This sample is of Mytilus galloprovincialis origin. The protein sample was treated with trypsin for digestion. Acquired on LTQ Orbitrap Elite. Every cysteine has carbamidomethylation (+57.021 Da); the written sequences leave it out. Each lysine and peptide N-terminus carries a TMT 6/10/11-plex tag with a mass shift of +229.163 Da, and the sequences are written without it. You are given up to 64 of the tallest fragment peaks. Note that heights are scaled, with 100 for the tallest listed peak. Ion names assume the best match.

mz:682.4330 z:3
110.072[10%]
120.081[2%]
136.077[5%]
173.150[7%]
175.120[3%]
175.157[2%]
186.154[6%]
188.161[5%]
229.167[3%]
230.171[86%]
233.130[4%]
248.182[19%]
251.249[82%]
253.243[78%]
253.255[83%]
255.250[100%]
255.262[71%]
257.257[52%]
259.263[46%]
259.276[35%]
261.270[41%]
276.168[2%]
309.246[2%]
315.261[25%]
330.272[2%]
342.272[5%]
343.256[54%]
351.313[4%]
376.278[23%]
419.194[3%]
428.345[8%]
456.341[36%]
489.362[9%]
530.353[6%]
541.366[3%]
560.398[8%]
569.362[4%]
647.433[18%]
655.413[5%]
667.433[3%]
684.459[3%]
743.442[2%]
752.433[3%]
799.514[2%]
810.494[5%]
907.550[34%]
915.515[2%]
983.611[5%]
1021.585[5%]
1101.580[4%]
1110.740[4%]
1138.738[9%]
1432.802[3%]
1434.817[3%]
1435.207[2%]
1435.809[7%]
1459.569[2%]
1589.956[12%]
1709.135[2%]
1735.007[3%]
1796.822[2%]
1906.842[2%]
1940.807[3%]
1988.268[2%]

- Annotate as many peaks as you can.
  376.278: y1, 489.362: y2, 560.398: y3, 647.433: y4, 810.494: y5, 907.550: y6, 1021.585: y7, 1589.956: y10, 343.256: b1, 456.341: b2, 667.433: b4, 1138.738: b6, 743.442: b9++, 315.261: a1, 428.345: a2, 1110.740: a6, 419.194: internal PYSA, 569.362: internal PNK, 136.077: imm(Y), 230.171: intact tag

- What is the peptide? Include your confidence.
  LIPNKNPYSAIK 0.99

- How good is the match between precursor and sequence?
  m/z calculated: 682.4291. Resulting error: +5.8 ppm.

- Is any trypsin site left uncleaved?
  1 skipped, after K5.

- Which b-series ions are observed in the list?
  b1, b2, b4, b6 and b9.